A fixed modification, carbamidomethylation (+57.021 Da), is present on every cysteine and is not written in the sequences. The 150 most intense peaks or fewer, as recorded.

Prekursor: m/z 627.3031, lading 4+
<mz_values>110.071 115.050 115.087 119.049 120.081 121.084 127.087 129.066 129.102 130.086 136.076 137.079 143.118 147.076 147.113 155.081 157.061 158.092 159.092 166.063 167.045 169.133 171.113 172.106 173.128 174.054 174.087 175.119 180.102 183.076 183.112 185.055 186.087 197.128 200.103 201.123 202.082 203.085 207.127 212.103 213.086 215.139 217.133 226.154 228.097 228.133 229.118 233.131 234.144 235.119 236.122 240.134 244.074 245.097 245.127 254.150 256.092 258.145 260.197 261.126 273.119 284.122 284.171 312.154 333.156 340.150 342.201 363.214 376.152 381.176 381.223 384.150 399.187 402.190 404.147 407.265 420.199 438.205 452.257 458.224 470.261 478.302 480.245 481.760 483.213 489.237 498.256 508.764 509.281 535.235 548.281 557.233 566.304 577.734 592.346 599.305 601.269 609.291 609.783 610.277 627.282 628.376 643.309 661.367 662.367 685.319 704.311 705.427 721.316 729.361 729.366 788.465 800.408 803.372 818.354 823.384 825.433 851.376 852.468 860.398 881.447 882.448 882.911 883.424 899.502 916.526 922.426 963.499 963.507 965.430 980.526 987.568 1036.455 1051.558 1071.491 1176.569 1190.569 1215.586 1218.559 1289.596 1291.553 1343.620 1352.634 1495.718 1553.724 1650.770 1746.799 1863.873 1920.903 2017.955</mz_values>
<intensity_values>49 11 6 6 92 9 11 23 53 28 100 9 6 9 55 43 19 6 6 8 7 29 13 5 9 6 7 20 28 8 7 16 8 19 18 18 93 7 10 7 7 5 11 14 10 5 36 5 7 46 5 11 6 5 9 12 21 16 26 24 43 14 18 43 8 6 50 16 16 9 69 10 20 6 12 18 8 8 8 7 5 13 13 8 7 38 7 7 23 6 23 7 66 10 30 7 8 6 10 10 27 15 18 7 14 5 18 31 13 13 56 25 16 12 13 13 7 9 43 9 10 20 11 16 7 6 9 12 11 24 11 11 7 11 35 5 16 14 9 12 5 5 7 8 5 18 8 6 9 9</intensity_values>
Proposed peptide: LDLM(+15.99)PGVGGPGSGHGPNFAYGGAPHK (confidence 99%)
Precursor mass error: -1.0 ppm | Share of listed intensity explained: 42% | Backbone bonds with an ion: 18 of 25 | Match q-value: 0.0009 | Measured neutral mass: 2505.183 Da
Fragment matches: 136.08 imm Y, 202.08 int GSG, 120.08 imm F, 381.22 y3, 566.30 y6, 729.37 y7, 147.11 y1, 129.10 y1-H2O, 342.20 b3, 110.07 imm H, 489.24 b4, 229.12 b2, 130.09 y1-NH3, 509.28 y5, 201.12 a2, 643.31 b6, 1650.77 y17, 284.17 y2, 376.15 int DLM(+15.99), 363.21 y3-H2O, 800.41 y8, 1215.59 y12, 254.15 int PGV, 882.91 y19 2+, 2017.96 y22, 121.08 imm F isotope, 1920.90 y21, 137.08 imm Y isotope, 1746.80 y19-H2O, 333.16 int NFA, 1495.72 b17-CH4SO, 452.26 y4, 186.09 int GGA, 203.09 int GSG isotope, 1352.63 y13, 212.10 int GGP, 1863.87 y20, 1553.72 y16

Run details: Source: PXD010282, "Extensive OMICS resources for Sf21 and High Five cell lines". The study's record names Spodoptera frugiperda and Trichoplusia ni. The sample: strain: Sf21; material: cells; extract: tryptic peptides, high pH reversed-phase prefractionated; method: MaxQuant Andromeda peak list, HCD FTMS. Protease used: trypsin. Note that fragments of known charge are reported as if singly charged.